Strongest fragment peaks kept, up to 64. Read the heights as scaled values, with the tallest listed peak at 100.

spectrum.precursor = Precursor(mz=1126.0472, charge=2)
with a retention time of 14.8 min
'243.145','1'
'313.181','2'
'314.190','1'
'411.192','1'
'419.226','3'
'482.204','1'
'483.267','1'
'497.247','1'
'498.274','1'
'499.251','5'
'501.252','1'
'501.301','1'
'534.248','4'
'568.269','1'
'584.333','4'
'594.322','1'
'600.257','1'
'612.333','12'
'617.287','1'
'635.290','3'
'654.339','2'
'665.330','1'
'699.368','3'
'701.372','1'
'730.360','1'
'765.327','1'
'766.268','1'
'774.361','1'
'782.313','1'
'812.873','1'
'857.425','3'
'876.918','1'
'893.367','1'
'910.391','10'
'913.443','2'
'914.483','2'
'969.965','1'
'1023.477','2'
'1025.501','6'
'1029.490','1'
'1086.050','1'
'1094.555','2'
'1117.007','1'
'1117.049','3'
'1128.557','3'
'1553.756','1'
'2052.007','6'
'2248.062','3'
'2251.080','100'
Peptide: AQLN[Deamidated]AISGTGNVTIQM[Oxidation]TDASNK
Certainty: 0.95
Other candidates: none
PTMs: deamidation on N4 and oxidation on M16
Matched intensity: 77%
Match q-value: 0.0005
Stretches of unproven order: A1-Q2, N4-A5, G8-T9, G10-T13, Q15-M16, A19-K22
Matched peaks: precursor (2251.080); b6 (612.333); y8 (910.391); y20 (2052.007); b5 (499.251); y5 (534.248); y4 (419.226); precursor-H2O²⁺ (1117.049); b9 (857.425); y6 (635.290); b7 (699.368); y9 (1023.477); b3 (313.181); y2-H2O (243.145); y8-NH3 (893.367); b6-H2O (594.322); y6-H2O (617.287); y17²⁺ (876.918); b4-NH3 (411.192); y19²⁺ (969.965)

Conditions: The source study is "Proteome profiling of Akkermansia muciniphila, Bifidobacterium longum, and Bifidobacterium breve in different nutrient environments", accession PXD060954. Organism(s): Akkermansia muciniphila ATCC BAA-835. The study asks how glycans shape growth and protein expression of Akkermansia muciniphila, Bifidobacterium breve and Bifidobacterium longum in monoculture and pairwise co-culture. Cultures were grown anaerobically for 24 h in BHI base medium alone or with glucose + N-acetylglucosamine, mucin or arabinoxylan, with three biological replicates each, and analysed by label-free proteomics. Sample conditions: strain: ATCC BAA-835; treatment: monoculture; medium: BHI base medium; material: cell pellet; time: 24 h. For digestion, trypsin was used. Run on timsTOF Pro.